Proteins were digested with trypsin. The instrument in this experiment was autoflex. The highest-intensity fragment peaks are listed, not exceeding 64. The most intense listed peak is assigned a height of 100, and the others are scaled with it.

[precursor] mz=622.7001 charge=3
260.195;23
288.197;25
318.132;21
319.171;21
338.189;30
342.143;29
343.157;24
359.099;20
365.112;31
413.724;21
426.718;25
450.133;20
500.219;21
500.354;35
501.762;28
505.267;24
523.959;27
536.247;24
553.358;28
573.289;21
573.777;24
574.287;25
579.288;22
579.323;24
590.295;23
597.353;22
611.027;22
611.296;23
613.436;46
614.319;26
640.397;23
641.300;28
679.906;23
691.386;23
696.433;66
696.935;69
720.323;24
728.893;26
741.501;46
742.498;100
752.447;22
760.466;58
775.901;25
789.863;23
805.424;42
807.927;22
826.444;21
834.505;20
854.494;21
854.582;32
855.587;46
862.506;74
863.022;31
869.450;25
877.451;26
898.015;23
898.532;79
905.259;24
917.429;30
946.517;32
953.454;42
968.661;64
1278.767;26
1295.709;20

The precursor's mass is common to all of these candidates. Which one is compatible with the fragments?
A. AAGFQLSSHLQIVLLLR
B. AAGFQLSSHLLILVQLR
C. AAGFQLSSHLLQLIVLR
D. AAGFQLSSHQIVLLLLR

AAGFQLSSHLLQLIVLR (C). Matches among the b and y ions: 7 for A, 7 for B, 9 for C and 5 for D.

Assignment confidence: 0.99
Labelled peaks:
ion	m/z
y15(2+)	862.506
y12(2+) M+1	696.935
y12(2+)	696.433
y13(2+)	760.466
y5	613.436
y6	741.501
y4	500.354
y7	854.582
y11	1278.767
y2	288.197
y16(2+)	898.015